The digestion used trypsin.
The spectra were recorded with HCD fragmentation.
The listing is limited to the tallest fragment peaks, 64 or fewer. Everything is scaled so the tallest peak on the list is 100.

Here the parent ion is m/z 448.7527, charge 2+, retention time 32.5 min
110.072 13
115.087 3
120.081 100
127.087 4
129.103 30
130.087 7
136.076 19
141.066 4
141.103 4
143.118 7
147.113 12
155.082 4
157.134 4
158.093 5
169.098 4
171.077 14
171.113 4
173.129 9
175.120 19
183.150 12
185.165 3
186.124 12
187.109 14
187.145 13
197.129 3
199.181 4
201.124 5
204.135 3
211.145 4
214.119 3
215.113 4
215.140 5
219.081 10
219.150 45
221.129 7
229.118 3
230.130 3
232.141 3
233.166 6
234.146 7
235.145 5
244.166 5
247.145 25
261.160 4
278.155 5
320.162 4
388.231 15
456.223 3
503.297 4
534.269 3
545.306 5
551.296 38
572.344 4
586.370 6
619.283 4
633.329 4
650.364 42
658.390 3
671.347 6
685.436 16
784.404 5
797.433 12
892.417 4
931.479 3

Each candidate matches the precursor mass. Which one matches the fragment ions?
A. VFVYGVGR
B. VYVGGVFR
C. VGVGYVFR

Answer: A (VFVYGVGR).

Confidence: firm, 99%
Assignments: y1 at 175.120 | y2 at 232.141 | y4 at 388.231 | y5 at 551.296 | y6 at 650.364 | y7 at 797.433 | b2 at 247.145 | y1-NH3 at 158.093 | y2-NH3 at 215.113 | y5-NH3 at 534.269 | a2 at 219.150 | internal GVG at 214.119 | internal VYG at 320.162 | immonium F at 120.081 | immonium Y at 136.076